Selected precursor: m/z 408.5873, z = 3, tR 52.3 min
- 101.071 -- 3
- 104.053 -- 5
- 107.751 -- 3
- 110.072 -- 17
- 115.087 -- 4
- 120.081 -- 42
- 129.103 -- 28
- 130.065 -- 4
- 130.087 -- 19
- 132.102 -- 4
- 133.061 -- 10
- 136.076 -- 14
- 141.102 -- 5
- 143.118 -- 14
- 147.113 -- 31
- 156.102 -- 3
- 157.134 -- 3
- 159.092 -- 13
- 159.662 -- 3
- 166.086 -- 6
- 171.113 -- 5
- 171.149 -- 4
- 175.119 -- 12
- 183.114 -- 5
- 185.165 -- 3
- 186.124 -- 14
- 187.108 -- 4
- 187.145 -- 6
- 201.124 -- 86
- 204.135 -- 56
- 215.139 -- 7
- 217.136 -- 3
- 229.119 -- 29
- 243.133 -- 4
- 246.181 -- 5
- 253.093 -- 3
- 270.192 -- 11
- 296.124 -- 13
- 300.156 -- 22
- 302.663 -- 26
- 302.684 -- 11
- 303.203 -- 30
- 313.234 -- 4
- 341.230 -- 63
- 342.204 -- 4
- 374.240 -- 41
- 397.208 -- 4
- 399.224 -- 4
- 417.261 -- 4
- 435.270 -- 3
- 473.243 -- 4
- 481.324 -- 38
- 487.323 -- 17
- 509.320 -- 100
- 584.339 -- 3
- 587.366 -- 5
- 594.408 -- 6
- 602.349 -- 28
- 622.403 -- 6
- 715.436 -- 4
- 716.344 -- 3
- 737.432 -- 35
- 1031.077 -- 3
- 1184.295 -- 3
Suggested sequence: RIAPALDIAVGK
Confidence: 0.98
Elemental formula: C55H98N16O15
Monoisotopic mass: 1222.7398 Da
Precursor error: +0.3 ppm
Precursor neutral mass: 1222.740 Da
Residues the ladder does not order: R1-I2, P4-A5
Labelled peaks:
  129.103 y1-H2O
  130.087 y1-NH3
  143.118 internal AV-CO
  147.113 y1
  171.113 internal AV
  186.124 y2-H2O
  187.108 y2-NH3
  201.124 internal LD-CO
  204.135 y2
  229.119 internal LD
  270.192 b2
  300.156 internal ALD
  303.203 y3
  313.234 a3
  341.230 b3
  342.204 internal LDI
  374.240 y4
  397.208 internal PALD
  399.224 internal DIAV
  481.324 a5
  487.323 y5
  509.320 b5
  584.339 y6-H2O
  594.408 a6
  602.349 y6
  622.403 b6
  715.436 y7
  737.432 b7

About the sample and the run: Recorded for this sample: organism: mouse gut metagenome; material: faeces. Proteins were proteolysed with trypsin. Acquisition details: instrument Q Exactive HF, fragmentation HCD.